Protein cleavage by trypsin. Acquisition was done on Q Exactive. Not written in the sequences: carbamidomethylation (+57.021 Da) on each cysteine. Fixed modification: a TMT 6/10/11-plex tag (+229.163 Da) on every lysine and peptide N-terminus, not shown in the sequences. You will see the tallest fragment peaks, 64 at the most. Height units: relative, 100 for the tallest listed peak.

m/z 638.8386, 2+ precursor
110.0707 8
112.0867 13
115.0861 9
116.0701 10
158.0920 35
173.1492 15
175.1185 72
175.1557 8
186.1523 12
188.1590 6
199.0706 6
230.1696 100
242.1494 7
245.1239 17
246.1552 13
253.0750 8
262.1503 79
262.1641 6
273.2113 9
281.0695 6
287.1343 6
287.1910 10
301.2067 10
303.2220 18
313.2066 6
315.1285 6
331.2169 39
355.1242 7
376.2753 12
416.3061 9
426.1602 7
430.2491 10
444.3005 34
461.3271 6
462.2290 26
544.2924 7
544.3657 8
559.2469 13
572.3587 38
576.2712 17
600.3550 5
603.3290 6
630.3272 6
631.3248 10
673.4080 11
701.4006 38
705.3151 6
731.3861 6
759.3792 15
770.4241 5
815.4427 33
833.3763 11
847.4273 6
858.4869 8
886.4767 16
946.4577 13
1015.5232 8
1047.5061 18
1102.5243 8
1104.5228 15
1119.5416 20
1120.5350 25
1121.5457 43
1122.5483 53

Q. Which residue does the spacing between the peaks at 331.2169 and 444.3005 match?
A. Measured gap 113.0836 versus residue mass 113.0841: a match to leucine or isoleucine (L/I).

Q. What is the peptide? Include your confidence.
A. {"TLQQ(deam)NAESR": "99%"}

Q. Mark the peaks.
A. {"230.1696": "cleaved tag", "262.1503": "y2", "175.1185": "y1", "331.2169": "b1", "701.4006": "b4", "572.3587": "b3", "158.0920": "y1-NH3", "444.3005": "b2", "815.4427": "b5", "462.2290": "y4", "303.2220": "a1", "576.2712": "y5", "245.1239": "y2-NH3", "886.4767": "b6", "946.4577": "y8", "112.0867": "Imm-R-NH3", "559.2469": "y5-NH3", "673.4080": "a4", "833.3763": "y7", "416.3061": "a2", "1015.5232": "b7", "858.4869": "a6", "544.3657": "a3", "242.1494": "internal LQ", "630.3272": "precursor-NH3^2+", "705.3151": "y6", "315.1285": "internal Q(deam)NA"}